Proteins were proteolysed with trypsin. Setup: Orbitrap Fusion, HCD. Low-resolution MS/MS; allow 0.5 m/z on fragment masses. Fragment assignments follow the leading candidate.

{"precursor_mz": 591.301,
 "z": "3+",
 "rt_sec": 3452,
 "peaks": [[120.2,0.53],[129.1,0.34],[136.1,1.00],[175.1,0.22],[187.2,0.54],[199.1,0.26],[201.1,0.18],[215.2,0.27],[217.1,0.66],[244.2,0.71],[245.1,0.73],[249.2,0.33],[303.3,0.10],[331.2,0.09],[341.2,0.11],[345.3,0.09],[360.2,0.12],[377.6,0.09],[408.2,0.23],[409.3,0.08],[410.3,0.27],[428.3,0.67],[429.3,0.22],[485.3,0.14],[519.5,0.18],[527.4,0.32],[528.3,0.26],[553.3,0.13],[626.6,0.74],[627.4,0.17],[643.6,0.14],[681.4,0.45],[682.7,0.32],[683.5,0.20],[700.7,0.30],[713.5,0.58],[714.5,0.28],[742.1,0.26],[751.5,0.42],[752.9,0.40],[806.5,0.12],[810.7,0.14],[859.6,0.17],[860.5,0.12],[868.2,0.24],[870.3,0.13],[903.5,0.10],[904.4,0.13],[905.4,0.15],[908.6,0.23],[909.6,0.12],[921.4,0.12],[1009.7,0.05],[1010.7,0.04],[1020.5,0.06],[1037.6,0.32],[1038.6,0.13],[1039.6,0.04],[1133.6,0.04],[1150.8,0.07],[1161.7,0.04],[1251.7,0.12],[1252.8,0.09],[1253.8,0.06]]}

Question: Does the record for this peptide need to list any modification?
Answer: No, none.

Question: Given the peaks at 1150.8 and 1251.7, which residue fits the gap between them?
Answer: For a gap of 100.9, the match is threonine (T), with residue mass 101.0.

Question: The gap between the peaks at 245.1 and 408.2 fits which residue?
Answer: The two peaks differ by 163.1; this matches tyrosine (Y), residue mass 163.1.

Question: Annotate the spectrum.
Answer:
- y2 +RK, 303.3
- y4 +SY, 553.3
- y6 +GA, 681.4
- y8 +NL, 908.6
- y9 +E, 1037.6
- y9 2+, 519.5
- y10 +I, 1150.8
- y11 +T, 1251.7
- y11 2+, 626.6
- y12 2+ +I, 682.7
- b2 +DE, 245.1
- b3 +Y, 408.2
- y1-H2O, 129.1
- y9-NH3, 1020.5
- y10-NH3, 1133.6
- a2, 217.1
- Y immonium, 136.1
- b3 M+1, 409.3
- y8 M+1, 909.6
- y9 M+1, 1038.6
- y11 M+1, 1252.8

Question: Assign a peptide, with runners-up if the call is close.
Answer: DEYITIENLGASYRK (0.99)